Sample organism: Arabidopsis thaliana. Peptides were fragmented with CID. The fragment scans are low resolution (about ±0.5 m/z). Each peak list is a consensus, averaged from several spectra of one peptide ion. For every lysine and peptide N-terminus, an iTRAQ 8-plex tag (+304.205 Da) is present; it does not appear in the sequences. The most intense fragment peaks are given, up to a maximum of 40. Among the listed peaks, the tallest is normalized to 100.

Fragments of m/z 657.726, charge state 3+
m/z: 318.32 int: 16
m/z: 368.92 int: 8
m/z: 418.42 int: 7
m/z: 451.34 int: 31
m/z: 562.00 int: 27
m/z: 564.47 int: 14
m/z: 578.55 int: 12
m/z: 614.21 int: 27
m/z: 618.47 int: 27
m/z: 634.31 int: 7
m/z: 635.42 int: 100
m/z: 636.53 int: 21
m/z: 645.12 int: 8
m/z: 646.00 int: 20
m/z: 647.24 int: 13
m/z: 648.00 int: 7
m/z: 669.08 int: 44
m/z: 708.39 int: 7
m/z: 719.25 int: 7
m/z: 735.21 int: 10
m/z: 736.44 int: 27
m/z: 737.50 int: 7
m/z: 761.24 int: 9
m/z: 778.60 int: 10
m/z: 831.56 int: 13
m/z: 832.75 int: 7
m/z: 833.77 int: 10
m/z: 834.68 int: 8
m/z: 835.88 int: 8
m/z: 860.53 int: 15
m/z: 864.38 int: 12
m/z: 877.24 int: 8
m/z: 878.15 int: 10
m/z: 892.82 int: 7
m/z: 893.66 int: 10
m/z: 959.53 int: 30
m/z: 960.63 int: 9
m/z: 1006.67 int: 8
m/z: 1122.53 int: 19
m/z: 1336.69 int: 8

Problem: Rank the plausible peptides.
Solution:
1. LELAEVYLTPSK	99%

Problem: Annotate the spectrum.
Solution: 318.32: y3 2+; 368.92: y4 2+; 418.42: b1; 451.34: y1; 562.00: b7 2+; 618.47: b8 2+; 635.42: y3; 636.53: y3 isotope; 669.08: b9 2+; 708.39: b10-H2O 2+; 736.44: y4; 737.50: y4 isotope; 761.24: b11 2+; 831.56: y5-H2O; 832.75: y5-H2O isotope; 860.53: b5; 959.53: b6; 960.63: b6 isotope; 1122.53: b7; 1336.69: b9

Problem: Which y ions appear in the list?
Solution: y1, y3 and y4.

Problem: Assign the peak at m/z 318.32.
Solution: Identity of m/z 318.32: y3 2+ - the last 3 residues (PSK), charge 2+.

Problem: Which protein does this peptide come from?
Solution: Proteasome subunit alpha type-4-A (PAC1, O81148), residues 210 to 221.

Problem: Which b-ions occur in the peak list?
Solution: b1, b5, b6, b7, b8, b9 and b11.